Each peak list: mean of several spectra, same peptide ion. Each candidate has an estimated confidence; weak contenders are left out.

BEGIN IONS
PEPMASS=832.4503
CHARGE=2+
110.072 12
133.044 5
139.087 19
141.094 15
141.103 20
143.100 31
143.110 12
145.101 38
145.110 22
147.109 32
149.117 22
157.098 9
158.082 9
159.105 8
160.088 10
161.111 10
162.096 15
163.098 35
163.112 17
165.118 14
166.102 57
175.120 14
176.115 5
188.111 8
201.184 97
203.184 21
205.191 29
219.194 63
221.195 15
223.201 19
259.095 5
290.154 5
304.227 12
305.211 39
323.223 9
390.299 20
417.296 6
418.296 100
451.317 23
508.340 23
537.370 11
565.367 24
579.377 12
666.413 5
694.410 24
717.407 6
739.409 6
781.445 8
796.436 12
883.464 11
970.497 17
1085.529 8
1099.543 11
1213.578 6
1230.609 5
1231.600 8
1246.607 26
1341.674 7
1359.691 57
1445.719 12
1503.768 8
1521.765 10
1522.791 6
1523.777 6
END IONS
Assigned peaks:
b1+ 418.30
whole tag 305.21
y9+ 1246.61
b2+ 565.37
b3+ 694.41
y1+ 451.32
y2+ 508.34
a1+ 390.30
y7+ 970.50
y3+ 579.38
y5+ 796.44
y6+ 883.46
y8+ 1099.54
a2+ 537.37
b7+ 1085.53
b4+ 781.45
b9+ 1213.58
y4+ 739.41
imm. C(cam) 133.04
a3+ 666.41
Top hit: (+304.21)-LFESSGC(+57.02)AGK(+304.21), high
Chemical formula: C58[13C]14H118N18[15N]2O22S
Monoisotopic mass: 1662.8861 Da
Intensity explained: 32%
Order taken from the database: none

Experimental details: Sampled organism(s): Escherichia coli. Acquired with HCD fragmentation.